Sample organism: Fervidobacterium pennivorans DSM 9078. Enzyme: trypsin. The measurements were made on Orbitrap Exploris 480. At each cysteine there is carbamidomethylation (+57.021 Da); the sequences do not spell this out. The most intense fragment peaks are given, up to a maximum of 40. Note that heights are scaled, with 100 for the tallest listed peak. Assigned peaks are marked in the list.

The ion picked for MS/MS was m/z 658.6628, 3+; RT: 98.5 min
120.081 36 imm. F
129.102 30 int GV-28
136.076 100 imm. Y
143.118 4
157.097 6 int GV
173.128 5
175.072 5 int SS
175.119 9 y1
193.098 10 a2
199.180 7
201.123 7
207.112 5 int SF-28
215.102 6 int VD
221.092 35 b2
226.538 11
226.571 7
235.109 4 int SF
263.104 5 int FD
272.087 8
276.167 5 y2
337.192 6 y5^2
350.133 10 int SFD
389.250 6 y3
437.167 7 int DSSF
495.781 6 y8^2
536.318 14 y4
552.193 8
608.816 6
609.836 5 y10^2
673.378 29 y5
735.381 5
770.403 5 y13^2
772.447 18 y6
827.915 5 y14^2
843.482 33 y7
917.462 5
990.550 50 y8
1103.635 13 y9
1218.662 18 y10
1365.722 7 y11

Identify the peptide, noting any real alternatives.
{"YGVDSSFDIFAVHFITR": "99%"}

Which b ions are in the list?
b2.

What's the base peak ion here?
The signal at m/z 136.076 corresponds to imm. Y, namely the immonium ion of tyrosine.

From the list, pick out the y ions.
y1, y2, y3, y4, y5, y6, y7, y8, y9, y10, y11, y13 and y14.